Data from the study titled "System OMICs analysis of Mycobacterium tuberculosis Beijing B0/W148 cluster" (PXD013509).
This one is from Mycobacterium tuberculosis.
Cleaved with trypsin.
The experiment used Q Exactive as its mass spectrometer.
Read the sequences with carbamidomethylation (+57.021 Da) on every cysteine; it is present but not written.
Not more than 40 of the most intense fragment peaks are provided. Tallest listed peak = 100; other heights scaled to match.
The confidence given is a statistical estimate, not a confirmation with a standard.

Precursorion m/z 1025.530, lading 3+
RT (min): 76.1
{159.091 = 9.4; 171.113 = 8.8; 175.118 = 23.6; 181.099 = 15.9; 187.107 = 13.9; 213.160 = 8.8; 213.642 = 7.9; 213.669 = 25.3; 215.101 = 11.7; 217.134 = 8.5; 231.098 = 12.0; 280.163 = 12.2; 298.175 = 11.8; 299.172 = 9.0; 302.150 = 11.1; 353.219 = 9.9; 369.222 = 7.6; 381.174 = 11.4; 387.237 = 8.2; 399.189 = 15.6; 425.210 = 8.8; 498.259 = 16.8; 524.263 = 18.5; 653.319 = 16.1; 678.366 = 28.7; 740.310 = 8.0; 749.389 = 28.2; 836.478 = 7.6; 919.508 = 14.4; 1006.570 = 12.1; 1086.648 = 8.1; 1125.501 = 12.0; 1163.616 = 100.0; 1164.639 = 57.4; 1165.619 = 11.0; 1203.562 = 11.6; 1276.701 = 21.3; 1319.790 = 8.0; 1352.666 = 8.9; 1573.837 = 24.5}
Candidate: DVTTVCAGWNVLGQPTVLPFGIAPTGFTR
P(correct): 90%
Also possible: none
Modifications: only the fixed ones
Calculated mass: 3073.5695 Da
Share of listed intensity explained: 62%
Bond coverage: 9 of 28
Source protein: Putative L-lactate dehydrogenase (lldD, P9WND5)
Position in protein: 85-113
Taxon: Mycobacterium tuberculosis
Observed mass: 3073.568 Da
Peak assignments: 159.09 = W immonium, 171.11 = internal-LG, 175.12 = y1, 187.11 = a2, 213.16 = internal-VL, 215.10 = b2, 280.16 = internal-PTV-18, 298.18 = internal-PTV, 299.17 = internal-LGQ, 302.15 = internal-PFG, 399.19 = b4-18, 498.26 = b5-18, 678.37 = y6, 749.39 = y7, 919.51 = y9, 1163.62 = y11, 1164.64 = y22^2+, 1203.56 = b11, 1276.70 = y12